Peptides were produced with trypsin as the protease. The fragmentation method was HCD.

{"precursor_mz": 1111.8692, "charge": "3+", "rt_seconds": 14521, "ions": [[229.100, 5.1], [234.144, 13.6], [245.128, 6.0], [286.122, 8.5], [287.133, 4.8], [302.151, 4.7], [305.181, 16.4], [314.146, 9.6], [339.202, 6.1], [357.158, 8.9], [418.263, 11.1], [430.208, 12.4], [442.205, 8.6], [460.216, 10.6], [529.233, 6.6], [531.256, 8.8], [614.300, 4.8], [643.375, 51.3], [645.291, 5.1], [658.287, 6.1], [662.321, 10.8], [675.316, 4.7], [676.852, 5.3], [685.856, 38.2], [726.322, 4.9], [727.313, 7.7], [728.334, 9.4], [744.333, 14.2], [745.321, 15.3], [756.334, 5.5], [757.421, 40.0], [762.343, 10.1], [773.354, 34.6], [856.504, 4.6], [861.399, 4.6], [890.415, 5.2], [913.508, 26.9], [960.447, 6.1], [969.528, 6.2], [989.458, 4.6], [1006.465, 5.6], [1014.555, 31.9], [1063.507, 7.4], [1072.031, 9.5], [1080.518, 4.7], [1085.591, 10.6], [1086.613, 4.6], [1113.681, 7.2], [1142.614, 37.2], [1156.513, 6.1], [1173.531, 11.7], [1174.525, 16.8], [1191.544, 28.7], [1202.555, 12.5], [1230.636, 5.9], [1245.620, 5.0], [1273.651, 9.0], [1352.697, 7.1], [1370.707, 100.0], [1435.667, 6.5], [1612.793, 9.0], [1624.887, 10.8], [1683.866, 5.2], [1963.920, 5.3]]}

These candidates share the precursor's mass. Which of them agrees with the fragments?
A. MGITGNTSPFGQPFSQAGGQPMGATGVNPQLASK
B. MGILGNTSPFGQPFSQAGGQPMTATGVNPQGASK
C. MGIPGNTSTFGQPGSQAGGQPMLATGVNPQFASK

Best fit: A
Tally of matched b and y ions: 21 for A, 3 for B and 7 for C.

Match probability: 0.99
Fragment annotation: 234.144 y2 | 305.181 y3 | 418.263 y4 | 643.375 y6 | 757.421 y7 | 913.508 y9 | 1014.555 y10 | 1085.591 y11 | 1142.614 y12 | 1273.651 y13 | 1370.707 y14 | 685.856 y14 2+ | 1612.793 y17 | 1072.031 y22 2+ | 302.151 b3 | 460.216 b5 | 675.316 b7 | 762.343 b8 | 1006.465 b10 | 1191.544 b12 | 1435.667 b14 | 1352.697 y14-H2O | 676.852 y14-H2O 2+ | 658.287 b7-NH3 | 744.333 b8-H2O | 745.321 b8-NH3 | 1173.531 b12-H2O | 1174.525 b12-NH3 | 229.100 internal-PM | 245.128 internal-PF | 286.122 internal-PMG | 287.133 internal-SQA | 314.146 internal-QAGG | 339.202 internal-PQL | 357.158 internal-QPM | 430.208 internal-PFGQ | 531.256 internal-PFSQA